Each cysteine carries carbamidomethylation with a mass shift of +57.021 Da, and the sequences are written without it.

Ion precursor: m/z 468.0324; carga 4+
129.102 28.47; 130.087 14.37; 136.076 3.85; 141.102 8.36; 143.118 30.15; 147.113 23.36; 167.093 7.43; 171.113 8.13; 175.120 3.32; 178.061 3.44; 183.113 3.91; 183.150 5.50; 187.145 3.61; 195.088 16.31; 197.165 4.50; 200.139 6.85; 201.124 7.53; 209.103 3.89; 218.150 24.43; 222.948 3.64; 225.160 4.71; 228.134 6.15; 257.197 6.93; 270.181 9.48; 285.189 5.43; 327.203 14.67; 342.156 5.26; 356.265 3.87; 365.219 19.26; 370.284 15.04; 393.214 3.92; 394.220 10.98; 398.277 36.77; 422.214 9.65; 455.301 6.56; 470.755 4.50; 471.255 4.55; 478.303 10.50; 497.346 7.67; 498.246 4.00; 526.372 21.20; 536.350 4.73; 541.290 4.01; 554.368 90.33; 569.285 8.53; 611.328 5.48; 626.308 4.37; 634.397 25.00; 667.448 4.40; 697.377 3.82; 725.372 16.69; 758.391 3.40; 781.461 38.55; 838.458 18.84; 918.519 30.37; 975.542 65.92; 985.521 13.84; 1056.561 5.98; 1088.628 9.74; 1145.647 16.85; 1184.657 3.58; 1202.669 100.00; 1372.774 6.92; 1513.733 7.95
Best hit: KVGIVGIGGIGHFGVLFAK
Chance of being right: 99%
Modifications: none
Error: -1.7 ppm
Cleavages seen: 15 of 18
Residues the ladder does not order: K1-G3, G14-V15
Fragment ions:
129.102 28.47 = y1-18; 130.087 14.37 = y1-17; 136.076 3.85 = n/a; 141.102 8.36 = n/a; 143.118 30.15 = int(GI-28); 147.113 23.36 = y1; 167.093 7.43 = int(GH-28); 171.113 8.13 = int(GI); 175.120 3.32 = n/a; 178.061 3.44 = n/a; 183.113 3.91 = y3^2+; 183.150 5.50 = n/a; 187.145 3.61 = n/a; 195.088 16.31 = int(GH); 197.165 4.50 = n/a; 200.139 6.85 = y2-18; 201.124 7.53 = y2-17; 209.103 3.89 = n/a; 218.150 24.43 = y2; 222.948 3.64 = n/a; 225.160 4.71 = n/a; 228.134 6.15 = int(GIG); 257.197 6.93 = a3; 270.181 9.48 = int(VGI); 285.189 5.43 = b3; 327.203 14.67 = int(GIVG); 342.156 5.26 = int(GHF); 356.265 3.87 = n/a; 365.219 19.26 = y3; 370.284 15.04 = a4; 393.214 3.92 = n/a; 394.220 10.98 = n/a; 398.277 36.77 = b4; 422.214 9.65 = n/a; 455.301 6.56 = n/a; 470.755 4.50 = n/a; 471.255 4.55 = n/a; 478.303 10.50 = y4; 497.346 7.67 = b5; 498.246 4.00 = n/a; 526.372 21.20 = a6; 536.350 4.73 = n/a; 541.290 4.01 = n/a; 554.368 90.33 = b6; 569.285 8.53 = n/a; 611.328 5.48 = n/a; 626.308 4.37 = n/a; 634.397 25.00 = y6; 667.448 4.40 = b7; 697.377 3.82 = n/a; 725.372 16.69 = n/a; 758.391 3.40 = n/a; 781.461 38.55 = y7; 838.458 18.84 = n/a; 918.519 30.37 = y8; 975.542 65.92 = y9; 985.521 13.84 = n/a; 1056.561 5.98 = n/a; 1088.628 9.74 = y10; 1145.647 16.85 = y11; 1184.657 3.58 = n/a; 1202.669 100.00 = y12; 1372.774 6.92 = y14; 1513.733 7.95 = n/a

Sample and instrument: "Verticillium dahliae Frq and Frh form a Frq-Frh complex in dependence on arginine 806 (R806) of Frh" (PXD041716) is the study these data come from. The biological material was derived from Verticillium dahliae JR2. Digested with trypsin. Mass spectrometer: Q Exactive HF. The peak lists were processed by MaxQuant, which moves fragments of known charge to their 1+ m/z.